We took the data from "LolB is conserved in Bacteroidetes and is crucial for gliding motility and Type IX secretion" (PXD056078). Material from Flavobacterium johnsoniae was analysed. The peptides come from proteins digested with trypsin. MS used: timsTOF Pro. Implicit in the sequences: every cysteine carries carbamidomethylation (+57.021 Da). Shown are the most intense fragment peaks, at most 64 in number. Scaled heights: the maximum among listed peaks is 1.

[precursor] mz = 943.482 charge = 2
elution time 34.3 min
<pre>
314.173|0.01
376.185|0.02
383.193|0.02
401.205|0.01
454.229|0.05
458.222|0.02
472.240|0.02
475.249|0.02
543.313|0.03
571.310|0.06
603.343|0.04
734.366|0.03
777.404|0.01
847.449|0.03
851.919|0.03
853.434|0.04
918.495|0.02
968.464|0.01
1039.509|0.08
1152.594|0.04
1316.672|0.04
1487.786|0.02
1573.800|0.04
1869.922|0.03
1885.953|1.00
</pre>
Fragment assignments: {"1885.95": "precursor", "1039.51": "y9", "571.31": "b6", "454.23": "b5-H2O", "1152.59": "y10", "853.43": "y7", "603.34": "y5", "734.37": "b7", "847.45": "b8", "543.31": "a6", "458.22": "y4-NH3", "376.19": "y3", "918.50": "b9", "472.24": "b5", "383.19": "b4-H2O", "475.25": "y4", "968.46": "y8", "401.21": "b4", "314.17": "b3"}
Sequence: ALESAVYLADSYKVNDK
Est. probability: 99%
Not ruled out: n/a
Mods: none
Elemental formula: C84H132N20O29
Monoisotopic mass: 1884.9469 Da
Explained intensity: 91%
Bond coverage: 11 of 16
Source protein: TonB-dependent receptor, plug (Fjoh_1438, A5FJZ8)
Protein positions: 572-588
Species: Flavobacterium johnsoniae